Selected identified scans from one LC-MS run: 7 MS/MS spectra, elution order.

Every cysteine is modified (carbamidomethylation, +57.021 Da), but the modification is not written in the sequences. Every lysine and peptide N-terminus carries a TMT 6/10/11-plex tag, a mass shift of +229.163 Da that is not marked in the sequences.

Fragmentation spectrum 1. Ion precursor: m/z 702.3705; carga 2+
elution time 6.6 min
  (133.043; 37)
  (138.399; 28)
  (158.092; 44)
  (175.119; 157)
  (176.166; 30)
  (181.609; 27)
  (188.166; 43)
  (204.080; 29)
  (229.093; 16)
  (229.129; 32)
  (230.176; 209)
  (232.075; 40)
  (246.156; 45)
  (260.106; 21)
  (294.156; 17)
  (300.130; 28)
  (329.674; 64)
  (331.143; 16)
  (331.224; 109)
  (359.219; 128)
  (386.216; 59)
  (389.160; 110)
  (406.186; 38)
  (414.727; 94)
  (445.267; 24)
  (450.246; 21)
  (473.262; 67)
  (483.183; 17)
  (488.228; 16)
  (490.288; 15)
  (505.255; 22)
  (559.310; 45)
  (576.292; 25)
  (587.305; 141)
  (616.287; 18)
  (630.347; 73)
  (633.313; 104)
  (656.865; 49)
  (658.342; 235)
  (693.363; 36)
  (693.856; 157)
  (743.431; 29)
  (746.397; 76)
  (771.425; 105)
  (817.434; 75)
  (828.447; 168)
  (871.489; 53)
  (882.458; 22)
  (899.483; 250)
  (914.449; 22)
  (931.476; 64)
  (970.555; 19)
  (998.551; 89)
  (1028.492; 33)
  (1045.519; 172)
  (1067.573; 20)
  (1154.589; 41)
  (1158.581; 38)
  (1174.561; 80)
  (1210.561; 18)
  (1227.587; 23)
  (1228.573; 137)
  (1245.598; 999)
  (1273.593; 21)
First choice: ENNALGAVCAR - near certain
Share of listed intensity explained: 51%
Protein: NAD-dependent dihydropyrimidine dehydrogenase subunit PreT (preT, Q8X645)
Residues the ladder does not order: none
Peaks accounted for: 899.483 [b7], 658.342 [b4], 1045.519 [y10], 828.447 [b6], 693.856 [p-NH3^2], 175.119 [y1], 587.305 [b3], 389.160 [y3-NH3], 771.425 [b5], 633.313 [y6], 998.551 [b8], 746.397 [y7], 817.434 [y8], 931.476 [y9], 871.489 [a7], 246.156 [y2], 158.092 [y1-NH3], 232.075 [internal CA], 406.186 [y3], 1158.581 [b9], 133.043 [imm(C(cam))], 693.363 [p-H2O^2], 1028.492 [y10-NH3], 229.129 [y2-NH3], 204.080 [internal CA-CO], 300.130 [internal NNA], 576.292 [y5], 505.255 [y4], 914.449 [y9-NH3], 882.458 [b7-NH3], 260.106 [internal VC], 970.555 [a8], 616.287 [y6-NH3], 229.093 [internal NN], 331.143 [internal AVC], 488.228 [y4-NH3]

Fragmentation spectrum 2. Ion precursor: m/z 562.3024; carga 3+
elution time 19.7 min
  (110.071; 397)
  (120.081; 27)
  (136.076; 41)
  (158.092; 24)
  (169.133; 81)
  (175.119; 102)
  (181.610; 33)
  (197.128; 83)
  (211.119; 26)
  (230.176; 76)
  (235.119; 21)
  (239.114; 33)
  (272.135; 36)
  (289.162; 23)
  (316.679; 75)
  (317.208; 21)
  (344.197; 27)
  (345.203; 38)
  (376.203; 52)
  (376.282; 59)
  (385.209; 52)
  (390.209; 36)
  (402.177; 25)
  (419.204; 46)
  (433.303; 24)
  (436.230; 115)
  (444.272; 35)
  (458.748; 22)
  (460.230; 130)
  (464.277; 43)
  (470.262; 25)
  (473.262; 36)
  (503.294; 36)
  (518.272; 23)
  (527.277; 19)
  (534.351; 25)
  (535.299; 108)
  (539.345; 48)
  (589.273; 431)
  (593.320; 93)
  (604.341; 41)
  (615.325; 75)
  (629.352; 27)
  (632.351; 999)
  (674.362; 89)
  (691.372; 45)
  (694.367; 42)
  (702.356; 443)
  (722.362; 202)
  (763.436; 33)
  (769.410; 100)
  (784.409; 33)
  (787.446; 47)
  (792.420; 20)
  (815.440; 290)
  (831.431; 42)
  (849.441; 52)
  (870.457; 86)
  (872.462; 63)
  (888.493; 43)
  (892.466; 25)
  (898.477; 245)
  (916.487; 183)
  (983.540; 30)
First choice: DDEILTHPVFNR - near certain
Share of listed intensity explained: 72%
Protein: Glycine dehydrogenase (decarboxylating) (gcvP, Q8XD33)
Residues the ladder does not order: D1-E3
Peaks accounted for: 632.351 [y5], 702.356 [b4], 589.273 [b3], 110.071 [imm(H)], 815.440 [b5], 898.477 [b6-H2O], 916.487 [b6], 436.230 [y3], 535.299 [y4], 175.119 [y1], 769.410 [y6], 870.457 [y7], 197.128 [internal PV], 169.133 [internal PV-CO], 615.325 [y5-NH3], 316.679 [y5^2], 385.209 [y6^2], 419.204 [y3-NH3], 888.493 [a6], 272.135 [y2-NH3], 239.114 [internal TH], 983.540 [y8], 344.197 [internal PVF], 120.081 [imm(F)], 211.119 [internal TH-CO], 158.092 [y1-NH3], 518.272 [y4-NH3], 289.162 [y2], 235.119 [internal HP], 527.277 [b7^2]

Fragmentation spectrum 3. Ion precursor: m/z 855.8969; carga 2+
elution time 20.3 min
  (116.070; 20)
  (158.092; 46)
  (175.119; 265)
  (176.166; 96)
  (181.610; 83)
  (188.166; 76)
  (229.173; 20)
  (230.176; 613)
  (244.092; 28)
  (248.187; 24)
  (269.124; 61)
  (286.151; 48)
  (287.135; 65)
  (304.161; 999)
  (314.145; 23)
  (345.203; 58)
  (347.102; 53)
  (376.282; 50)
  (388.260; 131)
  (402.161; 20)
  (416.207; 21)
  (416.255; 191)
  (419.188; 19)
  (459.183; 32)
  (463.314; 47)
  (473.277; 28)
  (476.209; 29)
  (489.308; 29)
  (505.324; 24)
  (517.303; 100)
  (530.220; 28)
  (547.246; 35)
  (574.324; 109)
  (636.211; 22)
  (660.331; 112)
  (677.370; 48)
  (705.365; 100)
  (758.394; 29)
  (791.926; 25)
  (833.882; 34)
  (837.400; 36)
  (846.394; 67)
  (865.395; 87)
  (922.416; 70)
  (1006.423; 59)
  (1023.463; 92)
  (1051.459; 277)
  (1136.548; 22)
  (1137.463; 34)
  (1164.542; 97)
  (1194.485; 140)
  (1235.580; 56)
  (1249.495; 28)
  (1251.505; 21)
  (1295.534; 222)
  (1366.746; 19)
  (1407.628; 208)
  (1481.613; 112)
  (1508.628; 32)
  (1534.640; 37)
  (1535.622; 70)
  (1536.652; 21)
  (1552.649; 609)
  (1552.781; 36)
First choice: WTGMCGELAGDER - near certain
Share of listed intensity explained: 62%
Protein: Phosphoenolpyruvate-protein phosphotransferase (ptsI, P08839)
Residues the ladder does not order: none
Peaks accounted for: 304.161 [y2], 1051.459 [b7], 175.119 [y1], 1295.534 [y12], 1407.628 [b11], 416.255 [b1], 1194.485 [y11], 388.260 [a1], 660.331 [y6], 574.324 [b3], 705.365 [b4], 517.303 [b2], 1164.542 [b8], 1023.463 [a7], 865.395 [b5], 922.416 [b6], 846.394 [y8], 287.135 [y2-NH3], 1006.423 [y9], 1235.580 [b9], 347.102 [internal CGE], 286.151 [y2-H2O], 158.092 [y1-NH3], 837.400 [a5], 547.246 [y5], 1137.463 [y10], 459.183 [y4-NH3], 476.209 [y4], 489.308 [a2], 530.220 [y5-NH3], 244.092 [internal AGD], 1136.548 [a8], 1536.652 [b12], 402.161 [y3-NH3], 419.188 [y3]

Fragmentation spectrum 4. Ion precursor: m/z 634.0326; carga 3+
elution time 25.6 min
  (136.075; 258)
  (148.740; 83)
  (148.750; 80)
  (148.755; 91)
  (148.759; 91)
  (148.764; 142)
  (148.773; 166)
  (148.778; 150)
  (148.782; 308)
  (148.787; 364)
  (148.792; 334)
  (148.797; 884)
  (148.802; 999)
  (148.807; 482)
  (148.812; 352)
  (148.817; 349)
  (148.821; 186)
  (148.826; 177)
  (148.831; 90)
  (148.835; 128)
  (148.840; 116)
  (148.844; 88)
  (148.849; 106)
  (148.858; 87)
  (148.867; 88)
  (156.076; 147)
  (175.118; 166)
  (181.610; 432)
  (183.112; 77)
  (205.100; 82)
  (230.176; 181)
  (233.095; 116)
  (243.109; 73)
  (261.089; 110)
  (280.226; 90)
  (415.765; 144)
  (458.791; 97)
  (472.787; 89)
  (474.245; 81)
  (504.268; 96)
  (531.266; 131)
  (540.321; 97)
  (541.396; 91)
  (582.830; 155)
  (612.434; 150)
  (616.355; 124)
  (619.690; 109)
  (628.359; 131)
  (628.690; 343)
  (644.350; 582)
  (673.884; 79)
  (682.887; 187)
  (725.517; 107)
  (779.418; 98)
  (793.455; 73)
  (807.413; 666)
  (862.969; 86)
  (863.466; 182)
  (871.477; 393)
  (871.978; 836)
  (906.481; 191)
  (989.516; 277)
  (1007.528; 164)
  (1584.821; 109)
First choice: KENNYGLSITFR - very likely
Share of listed intensity explained: 11%
Protein: Protein translocase subunit SecD (secD, P0AG91)
Residues the ladder does not order: K1-N3, L7-S8, I9-F11
Peaks accounted for: 136.075 [imm(Y)], 682.887 [b8^2], 863.466 [b11^2], 175.118 [y1], 582.830 [b6^2], 415.765 [b3^2], 628.359 [p-NH3^3], 472.787 [b4^2], 673.884 [b8-H2O^2], 793.455 [y7]

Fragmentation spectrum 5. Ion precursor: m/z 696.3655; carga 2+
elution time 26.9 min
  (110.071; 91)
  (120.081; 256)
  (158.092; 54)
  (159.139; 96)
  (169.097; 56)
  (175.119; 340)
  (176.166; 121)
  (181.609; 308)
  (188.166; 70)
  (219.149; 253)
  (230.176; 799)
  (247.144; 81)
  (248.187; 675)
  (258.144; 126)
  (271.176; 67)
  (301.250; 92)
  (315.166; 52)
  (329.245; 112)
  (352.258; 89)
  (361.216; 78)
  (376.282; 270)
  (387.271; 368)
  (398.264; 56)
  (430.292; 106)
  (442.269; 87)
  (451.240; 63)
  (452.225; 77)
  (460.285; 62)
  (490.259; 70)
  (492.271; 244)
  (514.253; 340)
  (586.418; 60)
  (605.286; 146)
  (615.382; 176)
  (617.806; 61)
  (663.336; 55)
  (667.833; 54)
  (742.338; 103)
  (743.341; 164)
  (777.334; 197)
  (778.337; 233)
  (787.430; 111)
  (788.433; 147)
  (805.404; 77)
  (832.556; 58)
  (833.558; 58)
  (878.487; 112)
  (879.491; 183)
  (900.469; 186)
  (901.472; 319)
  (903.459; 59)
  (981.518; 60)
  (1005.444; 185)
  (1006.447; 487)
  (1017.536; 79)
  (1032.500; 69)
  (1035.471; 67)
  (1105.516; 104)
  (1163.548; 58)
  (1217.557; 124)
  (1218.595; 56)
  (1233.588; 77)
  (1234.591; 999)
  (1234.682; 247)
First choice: MEDGDLDVLR - near certain
Share of listed intensity explained: 17%
Protein: 6-phospho-beta-glucosidase BglA (bglA, Q46829)
Residues the ladder does not order: G4-D5, L6-D7, V8-L9
Peaks accounted for: 387.271 [y3], 175.119 [y1], 777.334 [b5], 1005.444 [b7], 615.382 [y5], 605.286 [b3], 787.430 [y7], 361.216 [b1], 490.259 [b2], 271.176 [y2-NH3], 158.092 [y1-NH3]

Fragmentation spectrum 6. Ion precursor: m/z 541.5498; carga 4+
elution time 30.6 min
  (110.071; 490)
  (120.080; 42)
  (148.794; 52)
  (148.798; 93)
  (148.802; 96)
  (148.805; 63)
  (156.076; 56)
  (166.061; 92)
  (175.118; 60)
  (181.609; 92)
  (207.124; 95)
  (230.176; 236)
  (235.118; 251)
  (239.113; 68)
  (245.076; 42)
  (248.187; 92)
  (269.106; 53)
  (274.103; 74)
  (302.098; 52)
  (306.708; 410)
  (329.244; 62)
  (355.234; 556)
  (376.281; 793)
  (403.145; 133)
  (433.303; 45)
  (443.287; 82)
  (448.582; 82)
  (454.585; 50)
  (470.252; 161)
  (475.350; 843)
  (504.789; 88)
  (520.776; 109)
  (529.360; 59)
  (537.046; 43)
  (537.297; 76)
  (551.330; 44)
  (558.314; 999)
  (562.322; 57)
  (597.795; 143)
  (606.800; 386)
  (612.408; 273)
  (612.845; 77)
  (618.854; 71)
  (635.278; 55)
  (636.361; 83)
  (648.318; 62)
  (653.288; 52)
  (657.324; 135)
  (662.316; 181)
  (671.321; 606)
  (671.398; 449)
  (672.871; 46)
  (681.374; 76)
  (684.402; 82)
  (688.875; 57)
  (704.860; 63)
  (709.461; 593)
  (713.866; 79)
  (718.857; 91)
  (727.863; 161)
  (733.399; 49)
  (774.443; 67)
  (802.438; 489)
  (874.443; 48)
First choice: VNDIMHTGDEIPHVK - near certain
Share of listed intensity explained: 81%
Protein: Arabinose 5-phosphate isomerase KdsD (kdsD, Q8X9J0)
Residues the ladder does not order: G8-D9
Peaks accounted for: 558.314 [b3], 475.350 [y2], 376.281 [y1], 671.321 [b10^2], 709.461 [y4], 355.234 [y4^2], 110.071 [imm(H)], 802.438 [b5], 671.398 [b4], 306.708 [y3^2], 606.800 [b9^2], 612.408 [y3], 235.118 [internal PH], 662.316 [b10-H2O^2], 470.252 [b6^2], 727.863 [b11^2], 597.795 [b9-H2O^2], 403.145 [internal TGDE], 520.776 [b7^2], 207.124 [internal PH-CO], 718.857 [b11-H2O^2], 443.287 [b2], 612.845 [y9^2], 537.297 [p-NH3^4], 681.374 [y10^2], 274.103 [internal TGD], 239.113 [internal HT], 774.443 [a5], 329.244 [b1], 562.322 [y8^2], 269.106 [internal MH], 302.098 [internal GDE], 454.585 [y10^3], 672.871 [y10-NH3^2], 537.046 [p-H2O^4], 245.076 [internal DE]

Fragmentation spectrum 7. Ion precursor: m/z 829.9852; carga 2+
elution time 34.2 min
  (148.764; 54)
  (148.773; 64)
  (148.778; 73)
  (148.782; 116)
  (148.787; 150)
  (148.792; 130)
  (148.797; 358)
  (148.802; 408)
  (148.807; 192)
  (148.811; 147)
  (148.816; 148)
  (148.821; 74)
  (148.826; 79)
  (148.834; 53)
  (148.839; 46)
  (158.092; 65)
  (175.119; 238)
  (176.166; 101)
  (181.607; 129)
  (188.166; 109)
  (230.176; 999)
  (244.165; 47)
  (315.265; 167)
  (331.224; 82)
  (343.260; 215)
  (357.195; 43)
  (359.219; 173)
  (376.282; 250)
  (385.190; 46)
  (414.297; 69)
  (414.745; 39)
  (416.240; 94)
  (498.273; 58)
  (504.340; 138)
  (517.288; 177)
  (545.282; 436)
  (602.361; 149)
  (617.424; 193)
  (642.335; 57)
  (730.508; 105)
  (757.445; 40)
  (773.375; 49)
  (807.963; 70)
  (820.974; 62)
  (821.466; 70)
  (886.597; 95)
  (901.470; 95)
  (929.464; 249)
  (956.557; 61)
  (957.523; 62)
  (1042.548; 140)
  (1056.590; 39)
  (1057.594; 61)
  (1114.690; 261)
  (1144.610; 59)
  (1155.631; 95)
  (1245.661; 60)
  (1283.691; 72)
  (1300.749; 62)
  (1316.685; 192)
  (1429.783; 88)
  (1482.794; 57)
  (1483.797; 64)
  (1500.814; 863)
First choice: EGEPMGVIIQK - near certain
Share of listed intensity explained: 33%
Protein: Arginine--tRNA ligase (argS, Q8XCH2)
Residues the ladder does not order: G6-V7
Peaks accounted for: 545.282 [b3], 1114.690 [y8], 376.282 [y1], 929.464 [b7], 617.424 [y3], 517.288 [a3], 359.219 [b1], 1042.548 [b8], 504.340 [y2], 730.508 [y4], 1155.631 [b9], 886.597 [y6], 901.470 [a7], 416.240 [b2], 331.224 [a1], 1283.691 [b10], 821.466 [p-NH3^2], 1300.749 [y10], 820.974 [p-H2O^2], 642.335 [b4], 773.375 [b5], 385.190 [internal PMGV]

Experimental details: Sample species: Escherichia coli. The study tests how a high-abundance recombinant protein (BSA) interferes with quantification of E. coli host cell proteins in TMT-multiplexed carrier-proteome experiments. It compares MS2 and MS3 (SPS with real-time search) acquisition methods and introduces an interference detection channel to flag co-isolation and co-fragmentation. Recorded for this sample: strain: DH5-alpha; material: cell lysate digest; medium: LB broth. Digestion enzyme: trypsin. Instrument: Orbitrap Fusion (fragmentation by HCD).